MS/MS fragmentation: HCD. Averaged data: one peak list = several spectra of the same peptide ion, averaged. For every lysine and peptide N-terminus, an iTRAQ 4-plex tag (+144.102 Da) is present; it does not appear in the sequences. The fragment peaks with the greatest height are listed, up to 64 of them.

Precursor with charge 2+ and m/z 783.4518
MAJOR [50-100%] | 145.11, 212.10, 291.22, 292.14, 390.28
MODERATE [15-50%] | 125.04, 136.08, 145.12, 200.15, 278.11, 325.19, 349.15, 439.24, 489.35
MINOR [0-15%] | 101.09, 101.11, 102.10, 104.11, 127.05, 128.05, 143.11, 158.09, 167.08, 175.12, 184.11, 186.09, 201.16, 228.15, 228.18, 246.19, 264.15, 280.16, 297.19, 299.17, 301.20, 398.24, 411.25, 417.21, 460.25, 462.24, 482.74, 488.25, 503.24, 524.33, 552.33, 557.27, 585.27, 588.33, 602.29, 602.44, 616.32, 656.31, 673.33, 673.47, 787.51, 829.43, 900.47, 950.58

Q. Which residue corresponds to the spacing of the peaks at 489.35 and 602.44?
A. The gap comes to 113.09. The residue that fits is leucine or isoleucine (L/I), residue mass 113.08.

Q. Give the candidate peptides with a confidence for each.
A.
1. M(ox)PNIYNALVVK	0.99

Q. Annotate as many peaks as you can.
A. {"y1": 291.22, "y2": 390.28, "y3": 489.35, "y4": 602.44, "y5": 673.47, "y6": 787.51, "y7": 950.58, "b1": 292.14, "b3": 503.24, "b4": 616.32, "b3-CH4SO": 439.24, "b4-CH4SO": 552.33, "b6-CH4SO": 829.43, "b7-CH4SO": 900.47, "a1": 264.15, "a4": 588.33, "int NAL": 299.17, "int PNI": 325.19, "int YNA": 349.15, "int NALV": 398.24, "int IYNA": 462.24, "int PNIY": 488.25, "int PNIYN": 602.29, "int PNIYNA": 673.33, "immonium Y": 136.08, "whole tag": 145.11}

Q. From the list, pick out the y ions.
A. y1, y2, y3, y4, y5, y6 and y7.